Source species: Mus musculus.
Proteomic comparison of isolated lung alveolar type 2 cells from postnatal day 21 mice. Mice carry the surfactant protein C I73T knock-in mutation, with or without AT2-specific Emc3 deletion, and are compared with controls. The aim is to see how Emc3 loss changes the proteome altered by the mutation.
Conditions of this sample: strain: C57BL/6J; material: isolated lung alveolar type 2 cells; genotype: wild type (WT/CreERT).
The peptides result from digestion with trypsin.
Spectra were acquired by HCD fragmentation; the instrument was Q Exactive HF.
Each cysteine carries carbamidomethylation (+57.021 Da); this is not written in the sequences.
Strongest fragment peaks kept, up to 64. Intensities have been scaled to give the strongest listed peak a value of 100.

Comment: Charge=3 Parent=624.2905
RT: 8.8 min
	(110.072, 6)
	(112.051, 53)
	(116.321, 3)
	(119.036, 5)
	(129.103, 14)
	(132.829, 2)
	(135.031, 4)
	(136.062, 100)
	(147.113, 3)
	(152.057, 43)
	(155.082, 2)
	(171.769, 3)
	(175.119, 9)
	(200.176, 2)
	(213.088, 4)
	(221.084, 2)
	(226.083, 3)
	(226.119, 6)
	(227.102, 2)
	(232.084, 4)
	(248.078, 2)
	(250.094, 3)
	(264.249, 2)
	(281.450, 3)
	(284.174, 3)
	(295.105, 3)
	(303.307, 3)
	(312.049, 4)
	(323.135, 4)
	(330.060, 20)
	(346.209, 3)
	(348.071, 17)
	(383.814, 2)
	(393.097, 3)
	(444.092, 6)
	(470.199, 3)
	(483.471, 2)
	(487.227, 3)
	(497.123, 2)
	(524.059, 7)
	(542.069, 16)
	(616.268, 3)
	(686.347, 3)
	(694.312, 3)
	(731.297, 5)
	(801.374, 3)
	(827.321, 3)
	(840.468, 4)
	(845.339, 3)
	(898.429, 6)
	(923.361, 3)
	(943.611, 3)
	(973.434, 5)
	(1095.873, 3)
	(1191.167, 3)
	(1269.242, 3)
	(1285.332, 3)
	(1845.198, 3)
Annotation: 129.103 y(1)-H2O | 147.113 y(1) | 346.209 y(4) | 470.199 b(4)-NH3 | 487.227 b(4) | 616.268 b(5) | 686.347 y(8) | 731.297 b(6) | 801.374 y(9) | 845.339 b(7) | 898.429 y(10) | 973.434 b(8)
Proposed peptide: QRSDEDNKPDAGPDAAGK
ID confidence: 0.90
Modified residues: none
Calculated monoisotopic mass: 1869.8453 Da
Cleavages seen: 9 of 17
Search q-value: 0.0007
Species: Mus musculus